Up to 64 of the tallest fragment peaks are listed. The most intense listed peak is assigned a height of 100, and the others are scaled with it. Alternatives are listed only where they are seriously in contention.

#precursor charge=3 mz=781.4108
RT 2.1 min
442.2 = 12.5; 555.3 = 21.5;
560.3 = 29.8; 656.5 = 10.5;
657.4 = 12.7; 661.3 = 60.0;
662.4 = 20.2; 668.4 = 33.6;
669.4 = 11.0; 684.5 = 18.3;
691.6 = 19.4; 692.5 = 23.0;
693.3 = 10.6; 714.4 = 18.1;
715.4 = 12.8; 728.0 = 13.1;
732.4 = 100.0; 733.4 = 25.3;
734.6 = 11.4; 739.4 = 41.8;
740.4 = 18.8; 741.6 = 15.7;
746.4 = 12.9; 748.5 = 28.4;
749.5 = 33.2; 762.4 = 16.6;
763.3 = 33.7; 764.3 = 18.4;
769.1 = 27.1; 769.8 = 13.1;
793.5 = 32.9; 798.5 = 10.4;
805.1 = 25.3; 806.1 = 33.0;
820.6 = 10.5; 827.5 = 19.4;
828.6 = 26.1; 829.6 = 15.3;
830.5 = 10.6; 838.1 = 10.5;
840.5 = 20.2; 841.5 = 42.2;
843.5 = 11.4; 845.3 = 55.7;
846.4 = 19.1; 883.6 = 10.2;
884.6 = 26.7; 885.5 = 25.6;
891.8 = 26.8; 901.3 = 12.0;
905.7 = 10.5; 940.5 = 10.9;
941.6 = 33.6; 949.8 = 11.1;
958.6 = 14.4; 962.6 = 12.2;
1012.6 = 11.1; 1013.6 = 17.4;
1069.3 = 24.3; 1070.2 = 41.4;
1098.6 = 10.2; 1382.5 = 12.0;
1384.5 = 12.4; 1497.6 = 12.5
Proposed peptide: GIGDVLIAW(+15.99)ENEALLATNELGK
Certainty: fair
Lower-ranked matches: none
Neutral mass: 2341.211 Da
Ion assignments:
* 442.2 = b5
* 555.3 = b6
* 560.3 = y5
* 657.4 = b12(2+)
* 661.3 = y6
* 662.4 = y6 iso1
* 668.4 = b7
* 669.4 = b7 iso1
* 714.4 = y7-H2O
* 732.4 = y7
* 733.4 = y7 iso1
* 739.4 = b8
* 740.4 = b8 iso1
* 749.5 = b14(2+)
* 793.5 = y14-H2O(2+)
* 806.1 = b15(2+)
* 838.1 = y15(2+)
* 841.5 = b16(2+)
* 845.3 = y8
* 846.4 = y8 iso1
* 941.6 = b9
* 958.6 = y9
* 1012.6 = y10-NH3
* 1013.6 = b19(2+)
* 1070.2 = b20(2+)
* 1098.6 = b21(2+)
* 1384.5 = b13
* 1497.6 = b14

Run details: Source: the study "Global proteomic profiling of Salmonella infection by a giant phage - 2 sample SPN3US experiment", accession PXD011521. Digested with trypsin. Run on LTQ Orbitrap Velos. Fragment m/z values are accurate only to about 0.5.